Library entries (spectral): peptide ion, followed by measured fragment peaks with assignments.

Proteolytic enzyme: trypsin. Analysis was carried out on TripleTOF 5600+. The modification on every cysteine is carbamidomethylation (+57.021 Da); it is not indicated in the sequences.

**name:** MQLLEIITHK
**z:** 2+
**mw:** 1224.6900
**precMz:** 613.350
104.052[14] "imm(M)"
110.069[8] "imm(H)"
118.087[8]
136.077[31]
149.074[14]
185.166[8]
243.081[14] "b2-NH3"
260.094[10]
260.108[43] "b2"
281.150[12]
282.174[8]
331.127[6]
347.136[6]
357.185[6]
367.216[6]
373.180[12]
373.209[14]
385.213[14] "y3"
430.221[6]
439.253[10]
470.238[6]
498.298[8] "y4"
502.216[6]
534.276[6]
544.290[6]
566.328[10]
595.833[8]
606.966[8]
611.379[12] "y5"
620.346[8]
669.869[8]
722.415[11] "y6-H2O"
726.412[14]
728.396[6] "b6"
737.396[8]
739.421[6]
740.418[22] "y6"
740.448[14]
770.420[7]
770.479[6]
774.446[6]
831.484[6]
835.478[8]
853.512[39] "y7"
899.484[20]
939.429[6]
966.560[8]
966.611[54] "y8"
967.594[12]
967.651[11]
981.536[6]
1013.484[6]
1013.564[12]
1094.653[12] "y9"
1165.722[4]
1182.683[4]
1225.686[100] "precursor"
1337.705[28]
1337.746[4]
1452.796[6]
2198.161[7]
$$$$
Certainty: firm

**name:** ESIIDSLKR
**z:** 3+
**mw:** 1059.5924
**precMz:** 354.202
126.054[5]
171.077[3]
173.128[5] "internal SI-CO"
175.121[4] "y1"
199.068[10] "b2-H2O"
201.125[4] "internal SI"
252.172[12] "y4^2"
266.151[11]
282.174[5]
282.190[10]
284.158[13]
294.143[14]
300.678[6] "y5-H2O^2"
301.167[5] "y5-NH3^2"
303.215[6] "y2"
309.681[100] "y5^2"
309.711[4]
310.190[5]
311.188[4]
312.158[12] "b3-H2O"
342.193[4]
348.201[31] "precursor-H2O^3"
348.543[5]
357.216[6] "y6-H2O^2"
366.224[95] "y6^2"
366.251[10]
366.732[6]
397.243[22]
397.267[7]
416.302[6] "y3"
422.770[31] "y7^2"
425.241[23] "b4-H2O"
466.288[6] "y8^2"
503.319[11]
503.344[11]
540.255[2]
557.326[2]
560.308[2]
579.381[2]
589.305[2]
600.345[4] "y5-H2O"
601.334[3] "y5-NH3"
609.256[2]
618.357[26] "y5"
618.374[8]
618.393[7]
619.350[2]
695.453[4]
731.441[9] "y6"
$$$$
Certainty: good

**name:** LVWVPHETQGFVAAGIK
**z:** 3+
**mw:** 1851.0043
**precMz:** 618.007
110.073[3] "imm(H)"
120.084[3]
159.095[8]
185.163[30] "a2"
185.173[9]
187.143[3]
213.160[24] "b2"
235.110[7]
235.122[10]
241.130[5]
258.158[12]
267.105[3]
286.155[8]
354.217[3]
364.156[3]
388.249[3] "y4"
399.245[6] "b3"
445.227[7]
459.281[5]
459.296[6] "y5"
467.198[3]
593.254[3]
629.320[4]
650.292[3] "internal PHETQG"
668.860[10] "y13-H2O^2"
678.396[6]
705.448[5]
727.389[6] "y14^2"
727.909[4]
762.443[9] "y8"
762.488[3]
777.423[4]
797.351[3]
820.921[13]
820.973[3]
869.953[3] "y16^2"
873.483[5] "y9-NH3"
890.476[3]
890.535[3]
896.422[4]
967.470[4]
991.511[4]
991.547[10] "y10"
991.584[10]
1021.481[5]
1038.499[6]
1095.562[5]
1102.564[3]
1120.575[11]
1120.620[10] "y11"
1120.661[4]
1121.597[8]
1208.594[5]
1257.657[5] "y12"
1257.669[12]
1258.702[3]
1267.648[12]
1337.676[3] "y13-NH3"
1354.675[11]
1354.710[12] "y13"
1354.716[100]
1354.754[8]
1622.838[5] "y15-NH3"
1639.860[53] "y15"
$$$$
Certainty: firm